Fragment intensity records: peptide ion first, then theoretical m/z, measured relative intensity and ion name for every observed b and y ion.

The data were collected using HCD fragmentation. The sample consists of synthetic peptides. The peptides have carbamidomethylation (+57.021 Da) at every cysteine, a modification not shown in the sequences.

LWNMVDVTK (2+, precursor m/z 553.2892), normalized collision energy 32
(147.1128 16.13%) = y1
(248.1605 11.83%) = y2
(300.1707 32.42%) = b2
(347.2289 9.41%) = y3
(414.2136 7.23%) = b3
(462.2558 17.08%) = y4
(496.7471 1.15%) = y8++
(545.2541 1.84%) = b4
(561.3243 17.64%) = y5
(692.3647 21.67%) = y6
(806.4077 100.00%) = y7
(992.4870 20.97%) = y8

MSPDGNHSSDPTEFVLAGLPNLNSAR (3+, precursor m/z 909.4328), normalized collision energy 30
(175.1190 6.67%) = y1
(219.0798 1.58%) = b2
(246.1561 0.96%) = y2
(386.2090 7.98%) = y7++
(447.2310 4.57%) = y4
(560.3151 1.36%) = y5
(674.3580 5.21%) = y6
(678.2621 25.17%) = b13++
(751.7963 22.72%) = b14++
(771.4108 100.00%) = y7
(801.3304 10.91%) = b15++
(857.8725 2.32%) = b16++
(884.4948 11.89%) = y8
(893.3911 1.55%) = b17++
(941.5163 72.12%) = y9
(1012.5534 37.11%) = y10
(1028.3738 11.72%) = b10
(1125.6375 27.95%) = y11
(1224.7059 3.81%) = y12
(1355.5168 6.73%) = b13
(1502.5852 4.66%) = b14

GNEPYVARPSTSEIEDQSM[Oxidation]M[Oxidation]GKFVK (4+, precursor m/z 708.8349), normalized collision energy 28
(147.1128 12.43%) = y1
(172.0717 46.29%) = b2
(246.1812 6.02%) = y2
(301.1143 22.38%) = b3
(393.2496 4.94%) = y3
(480.2381 3.09%) = y8++
(536.2645 2.23%) = b10++
(544.2674 6.37%) = y9++
(578.3661 2.33%) = y5
(601.7808 6.90%) = y10++
(701.3346 6.85%) = y18+++
(722.8442 6.90%) = y12++
(725.0137 23.95%) = y19+++
(758.0364 20.06%) = y20+++
(787.3655 4.07%) = y13++
(812.3909 23.78%) = y21+++
(830.8815 4.18%) = y14++
(844.7418 100.00%) = y22+++
(872.4368 2.73%) = y7
(887.7560 13.49%) = y23+++
(959.4689 5.59%) = y8
(973.4477 4.24%) = y17++
(1071.5217 3.79%) = b10
(1087.5275 4.81%) = y9
(1202.5544 5.25%) = y10

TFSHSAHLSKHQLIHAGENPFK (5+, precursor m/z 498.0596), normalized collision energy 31
(147.1128 74.37%) = y1
(196.1206 7.26%) = y3++
(249.1234 33.45%) = b2
(294.1812 21.12%) = y2
(391.2340 62.11%) = y3
(441.2169 8.40%) = b8++
(450.2221 60.25%) = y8++
(464.2457 31.98%) = y12+++
(505.2769 13.96%) = y4
(506.7642 7.64%) = y9++
(506.9440 8.78%) = y13+++
(535.9547 27.15%) = y14+++
(573.6494 28.61%) = y15+++
(617.3098 13.50%) = b11++
(618.3237 34.06%) = b17+++
(619.3357 38.77%) = y16+++
(627.3355 33.96%) = y11++
(634.3195 10.06%) = y5
(643.0148 11.97%) = y17+++
(672.0255 60.06%) = y18+++
(691.3409 83.45%) = y6
(695.8649 66.55%) = y12++
(699.3522 44.51%) = b19+++
(762.3781 100.00%) = y7
(803.4285 47.73%) = y14++
(859.9705 10.42%) = y15++
(899.4370 50.24%) = y8
(1012.5211 7.64%) = y9